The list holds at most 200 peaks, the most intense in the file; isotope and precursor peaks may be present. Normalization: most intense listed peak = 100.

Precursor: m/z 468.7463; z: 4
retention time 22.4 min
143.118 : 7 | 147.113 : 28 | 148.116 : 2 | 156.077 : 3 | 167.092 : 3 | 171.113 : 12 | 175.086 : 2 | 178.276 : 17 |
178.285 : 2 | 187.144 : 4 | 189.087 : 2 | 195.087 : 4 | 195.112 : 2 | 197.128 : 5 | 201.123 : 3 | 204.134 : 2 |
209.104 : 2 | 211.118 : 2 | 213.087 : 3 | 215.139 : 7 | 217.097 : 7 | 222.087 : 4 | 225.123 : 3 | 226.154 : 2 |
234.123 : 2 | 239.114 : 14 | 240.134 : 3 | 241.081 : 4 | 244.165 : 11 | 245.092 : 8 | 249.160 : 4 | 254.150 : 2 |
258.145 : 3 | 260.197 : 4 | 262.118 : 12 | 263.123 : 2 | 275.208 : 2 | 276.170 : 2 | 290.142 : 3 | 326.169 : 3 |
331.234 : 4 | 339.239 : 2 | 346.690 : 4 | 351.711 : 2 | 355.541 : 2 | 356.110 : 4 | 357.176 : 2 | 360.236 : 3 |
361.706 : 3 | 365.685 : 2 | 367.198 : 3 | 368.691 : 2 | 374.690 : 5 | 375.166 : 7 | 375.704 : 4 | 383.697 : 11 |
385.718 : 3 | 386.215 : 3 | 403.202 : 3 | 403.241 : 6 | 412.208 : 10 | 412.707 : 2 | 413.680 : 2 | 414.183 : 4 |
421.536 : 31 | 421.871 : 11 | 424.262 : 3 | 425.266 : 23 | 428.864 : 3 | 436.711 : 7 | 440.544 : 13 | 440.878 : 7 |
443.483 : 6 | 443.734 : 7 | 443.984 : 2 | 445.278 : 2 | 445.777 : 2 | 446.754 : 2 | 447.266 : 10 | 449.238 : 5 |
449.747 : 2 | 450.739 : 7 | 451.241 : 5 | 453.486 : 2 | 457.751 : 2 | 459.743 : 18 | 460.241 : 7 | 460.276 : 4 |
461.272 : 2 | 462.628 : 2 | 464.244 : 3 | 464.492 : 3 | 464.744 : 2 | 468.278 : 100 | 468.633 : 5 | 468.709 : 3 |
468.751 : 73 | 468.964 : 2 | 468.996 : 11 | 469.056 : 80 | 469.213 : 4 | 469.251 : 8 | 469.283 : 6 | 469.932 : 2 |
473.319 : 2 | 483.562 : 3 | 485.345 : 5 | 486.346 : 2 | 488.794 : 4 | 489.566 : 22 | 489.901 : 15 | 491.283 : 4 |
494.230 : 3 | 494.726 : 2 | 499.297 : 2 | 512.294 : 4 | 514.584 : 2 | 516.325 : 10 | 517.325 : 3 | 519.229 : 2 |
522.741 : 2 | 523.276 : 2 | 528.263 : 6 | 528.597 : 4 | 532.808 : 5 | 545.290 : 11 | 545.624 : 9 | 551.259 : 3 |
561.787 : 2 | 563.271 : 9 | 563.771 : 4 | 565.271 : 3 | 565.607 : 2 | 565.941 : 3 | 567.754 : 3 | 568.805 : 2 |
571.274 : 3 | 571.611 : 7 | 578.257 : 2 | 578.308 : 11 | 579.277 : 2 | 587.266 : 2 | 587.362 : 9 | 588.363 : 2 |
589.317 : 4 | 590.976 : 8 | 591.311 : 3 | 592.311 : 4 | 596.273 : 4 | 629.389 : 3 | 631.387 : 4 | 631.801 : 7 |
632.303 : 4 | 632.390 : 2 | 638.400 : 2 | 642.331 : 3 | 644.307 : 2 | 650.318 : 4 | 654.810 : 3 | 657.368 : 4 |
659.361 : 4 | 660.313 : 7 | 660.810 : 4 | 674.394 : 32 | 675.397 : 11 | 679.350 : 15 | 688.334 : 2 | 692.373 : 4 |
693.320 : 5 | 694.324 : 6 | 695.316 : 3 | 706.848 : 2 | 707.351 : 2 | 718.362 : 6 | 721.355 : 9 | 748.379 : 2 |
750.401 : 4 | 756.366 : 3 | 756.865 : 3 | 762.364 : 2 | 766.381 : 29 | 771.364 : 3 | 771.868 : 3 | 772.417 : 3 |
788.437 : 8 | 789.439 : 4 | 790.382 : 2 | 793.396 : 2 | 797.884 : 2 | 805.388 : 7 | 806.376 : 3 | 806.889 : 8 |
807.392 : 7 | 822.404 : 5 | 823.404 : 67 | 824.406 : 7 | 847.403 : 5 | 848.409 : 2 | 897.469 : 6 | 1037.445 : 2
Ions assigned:
- 147.113: y1
- 239.114: b2
- 545.290: y13^3+
- 545.624: y13^3+ isotope
- 806.889: b13^2+
- 590.976: y14^3+
- 807.392: b13^2+ isotope
- 443.734: y14^4+ isotope
- 443.483: y14^4+
- 718.362: y6
- 897.469: b7
- 449.238: b7^2+
- 847.403: y7
- 260.197: y2
- 331.234: y3
- 460.276: y4
- 750.401: b6
- 375.704: b6^2+
- 589.317: y5
- 464.492: parent-NH3^4+
- 642.331: b10^2+
- 591.311: y14^3+ isotope
- 464.244: parent-H2O^4+
- 771.868: b12^2+ isotope
- 326.169: b5^2+
- 771.364: b12^2+
- 706.848: b11^2+
- 561.787: y9^2+
- 514.584: b12^3+
- 568.805: b9-H2O^2+
- 848.409: y7 isotope
- 148.116: y1 isotope
- 707.351: b11^2+ isotope
- 523.276: b4
- 175.086: b3-H2O^2+
- 211.118: a2
- 797.884: b13-H2O^2+
- 464.744: parent-NH3^4+ isotope
- 762.364: b12-H2O^2+
- 443.984: y14^4+ 2nd isotope
Interpretation: THQRQVFKEEEEAIK
Certainty: 0.99
Molecular formula: C81H130N24O27
Mass error: +1.3 ppm
Matched intensity: 14%
Bonds covered: 13 of 14
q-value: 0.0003
Residues whose order the peaks leave open: Q3-R4

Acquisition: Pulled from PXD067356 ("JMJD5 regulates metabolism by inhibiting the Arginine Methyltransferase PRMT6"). Species listed for the study: Homo sapiens and Mus musculus. Recorded for this sample: genotype: JMJD5 wild type. Proteolytic enzyme: trypsin. Which instrument and fragmentation? Orbitrap Fusion Lumos and HCD.